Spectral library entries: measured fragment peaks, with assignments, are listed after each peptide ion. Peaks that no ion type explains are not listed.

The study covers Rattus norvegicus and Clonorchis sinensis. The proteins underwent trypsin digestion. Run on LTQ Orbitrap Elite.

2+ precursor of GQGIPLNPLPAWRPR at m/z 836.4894
101.0718 9 Q immonium
112.0877 8 R-NH3 immonium
159.0928 15 W immonium
169.0618 13 b2-NH3
175.1201 20 y1
183.1502 34 int(IP-CO)
186.0885 60 b2
211.1455 35 int(IP)
226.0838 17 b3-NH3
228.1364 8 int(LN)
243.1105 100 b3
272.1733 17 y2
325.1893 36 int(PLN)
658.8900 10 y11++
765.4211 19 y6-NH3
782.4470 15 y6
975.5641 17 y8-NH3
992.5886 18 y8
1299.7444 17 y11-NH3
1316.7693 19 y11
Est. probability: 99%

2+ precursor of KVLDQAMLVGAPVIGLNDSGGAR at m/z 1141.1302
169.1351 11 int(PV-CO)
175.1199 32 y1
197.1293 16 int(PV)
200.1770 13 a2
226.1205 8 int(GAP)
244.0942 19 int(DQ)
315.1315 34 int(DQA)
323.2459 12 b3-H2O
341.2554 16 b3
357.1788 27 int(LDQ)
360.1998 11 y4
367.2371 11 int(PVIG)
428.2154 24 int(LDQA)
446.1735 12 int(DQAM)
447.2337 100 y5
456.2928 9 b4
562.2628 10 y6
655.3866 9 b6
659.2733 11 y7-NH3
786.4259 10 b7
846.4139 16 y9
959.4836 9 y10
1155.6161 44 y12
1226.6644 10 y13
1283.6801 56 y14
1382.7465 31 y15
1495.8405 22 y16
1626.8707 14 y17
1627.8651 19 y17 iso1
1697.9155 11 y18
Est. probability: 99%

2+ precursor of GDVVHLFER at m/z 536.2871
110.0719 100 H immonium
112.0877 8 R-NH3 immonium
120.0815 79 F immonium
158.0934 11 y1-NH3
175.1200 48 y1
223.1567 18 int(HL-CO)
237.1363 14 int(VH)
249.1240 11 int(FE-CO)
251.1517 21 int(HL)
272.1263 11 b3
277.1190 12 int(FE)
304.1641 7 y2
351.1934 18 y5++
451.2321 17 y3
564.3179 34 y4
701.3784 30 y5
Est. probability: 99%